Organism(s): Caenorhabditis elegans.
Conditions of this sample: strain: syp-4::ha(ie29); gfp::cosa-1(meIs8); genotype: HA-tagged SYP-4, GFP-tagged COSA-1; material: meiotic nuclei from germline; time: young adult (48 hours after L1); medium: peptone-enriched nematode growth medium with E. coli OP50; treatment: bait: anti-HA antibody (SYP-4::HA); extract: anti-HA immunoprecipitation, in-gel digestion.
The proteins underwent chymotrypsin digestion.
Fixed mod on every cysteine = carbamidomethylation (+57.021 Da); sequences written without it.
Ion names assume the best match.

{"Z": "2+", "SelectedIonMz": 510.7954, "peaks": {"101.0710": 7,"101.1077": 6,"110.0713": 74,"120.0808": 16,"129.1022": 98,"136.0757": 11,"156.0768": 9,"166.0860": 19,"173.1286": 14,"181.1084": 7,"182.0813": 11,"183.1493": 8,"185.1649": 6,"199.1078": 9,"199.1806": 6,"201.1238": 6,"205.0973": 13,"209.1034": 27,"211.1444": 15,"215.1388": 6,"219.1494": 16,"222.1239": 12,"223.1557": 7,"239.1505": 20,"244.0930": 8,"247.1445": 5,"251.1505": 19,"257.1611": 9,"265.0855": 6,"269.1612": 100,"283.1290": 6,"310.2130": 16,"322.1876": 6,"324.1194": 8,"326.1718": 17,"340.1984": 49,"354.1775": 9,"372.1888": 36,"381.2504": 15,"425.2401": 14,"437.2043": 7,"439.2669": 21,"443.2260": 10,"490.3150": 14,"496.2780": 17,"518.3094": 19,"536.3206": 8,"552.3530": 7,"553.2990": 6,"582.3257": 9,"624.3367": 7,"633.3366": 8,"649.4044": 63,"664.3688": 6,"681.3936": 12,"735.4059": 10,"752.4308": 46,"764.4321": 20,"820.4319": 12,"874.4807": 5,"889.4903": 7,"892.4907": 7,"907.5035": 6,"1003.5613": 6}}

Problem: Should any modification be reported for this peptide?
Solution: None to report.

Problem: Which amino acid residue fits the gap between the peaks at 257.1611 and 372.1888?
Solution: Difference 115.0277, in line with aspartate (D) (residue mass 115.0269).

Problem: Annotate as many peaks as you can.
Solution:
m/z 269.1612: y2
m/z 340.1984: y3
m/z 439.2669: y4
m/z 552.3530: y5
m/z 649.4044: y6
m/z 764.4321: y7
m/z 892.4907: y8
m/z 257.1611: b2
m/z 372.1888: b3
m/z 582.3257: b5
m/z 681.3936: b6
m/z 752.4308: b7
m/z 889.4903: b8
m/z 251.1505: y2-H2O
m/z 322.1876: y3-H2O
m/z 874.4807: y8-H2O
m/z 239.1505: b2-H2O
m/z 354.1775: b3-H2O
m/z 664.3688: b6-NH3
m/z 735.4059: b7-NH3
m/z 101.1077: a1
m/z 181.1084: internal-AH-CO
m/z 183.1493: internal-PL-CO
m/z 209.1034: internal-AH
m/z 211.1444: internal-PL
m/z 244.0930: internal-QD
m/z 310.2130: internal-PLV
m/z 326.1718: internal-DPL
m/z 381.2504: internal-PLVA
m/z 425.2401: internal-DPLV
m/z 518.3094: internal-PLVAH
m/z 101.0710: imm. Q
m/z 110.0713: imm. H

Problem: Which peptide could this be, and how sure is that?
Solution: KQDPLVAHL
ID confidence: firm, 99%